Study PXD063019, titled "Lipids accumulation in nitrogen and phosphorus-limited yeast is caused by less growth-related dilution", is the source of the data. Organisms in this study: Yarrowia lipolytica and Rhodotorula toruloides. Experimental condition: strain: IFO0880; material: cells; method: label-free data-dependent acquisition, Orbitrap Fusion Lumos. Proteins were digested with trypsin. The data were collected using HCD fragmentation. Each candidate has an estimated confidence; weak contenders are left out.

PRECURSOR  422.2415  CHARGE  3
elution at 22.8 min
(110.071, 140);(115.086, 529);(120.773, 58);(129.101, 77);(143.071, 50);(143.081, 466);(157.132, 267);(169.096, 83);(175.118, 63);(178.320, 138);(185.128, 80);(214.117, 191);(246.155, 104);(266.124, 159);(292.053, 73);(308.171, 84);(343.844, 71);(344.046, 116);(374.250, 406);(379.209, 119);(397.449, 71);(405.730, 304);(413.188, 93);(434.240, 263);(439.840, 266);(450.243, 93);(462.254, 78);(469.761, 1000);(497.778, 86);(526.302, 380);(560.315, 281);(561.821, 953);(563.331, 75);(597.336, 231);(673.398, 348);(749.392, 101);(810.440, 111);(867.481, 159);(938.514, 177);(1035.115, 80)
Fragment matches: 374.250 y3 +ARK | 560.315 y5 +AD | 673.398 y6 +L | 405.730 y7²⁺ +H | 867.481 y8 +G | 434.240 y8²⁺ | 938.514 y9 +A | 469.761 y9²⁺ | 526.302 y10²⁺ +I | 561.821 y11²⁺ +A | 597.336 y12²⁺ +A | 143.081 b2 +AA | 214.117 b3 +A | 129.101 y1-H2O | 115.086 a2 | 157.132 int. AI-CO | 185.128 int. AI | 266.124 int. AGH | 308.171 int. GHL | 379.209 int. IAGH | 110.071 imm. H
Leading candidate: AAAIAGHLADARK 0.99
Modifications: none; Precursor mass error: -1.7 ppm; Backbone bonds with an ion: 9 of 12; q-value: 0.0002; Neutral mass: 1263.703 Da; Termini: one end was not made by the enzyme; Residues whose order the peaks leave open: A9-D10, A11-K13